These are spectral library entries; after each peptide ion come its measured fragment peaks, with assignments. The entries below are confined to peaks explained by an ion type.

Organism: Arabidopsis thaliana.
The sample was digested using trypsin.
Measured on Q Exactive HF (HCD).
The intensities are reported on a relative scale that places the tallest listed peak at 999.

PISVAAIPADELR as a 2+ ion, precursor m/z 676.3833
141.1021	14	internal PA-CO
158.0924	14	y1-NH3
159.1126	36	internal SV-CO
169.0967	23	internal PA
175.1186	139	y1
183.1489	999	a2
187.1074	40	internal SV
201.1231	60	internal IS
211.1437	385	b2
240.1339	28	internal SVA-H2O
242.1491	19	internal VAA
258.1442	69	internal SVA
271.1750	11	y2-NH3
280.1649	275	b3-H2O
282.1809	40	internal AIP
284.1234	35	internal PAD
288.2022	171	y2
298.1754	347	b3
300.1904	10	internal ISV
329.1811	82	internal SVAA
350.6857	10	y6^2
353.2169	21	internal AAIP
379.2331	142	b4-H2O
397.2444	84	b4
399.2316	17	y3-H2O
413.1649	50	internal PADE
417.2446	224	y3
450.2708	47	b5-H2O
468.2816	64	b5
511.3221	29	a6
515.2484	13	y4-NH3
521.3078	62	b6-H2O
526.2480	38	internal PADEL
532.2696	21	y4
539.3177	88	b6
603.3100	17	y5
682.3520	11	y6-H2O
683.3348	91	y6-NH3
700.3609	641	y6
796.4210	12	y7-NH3
813.4454	165	y7
884.4818	310	y8
955.5193	385	y9
1054.5878	105	y10
1123.6079	12	y11-H2O
1141.6190	448	y11
1254.7059	34	y12
Estimated confidence: 0.99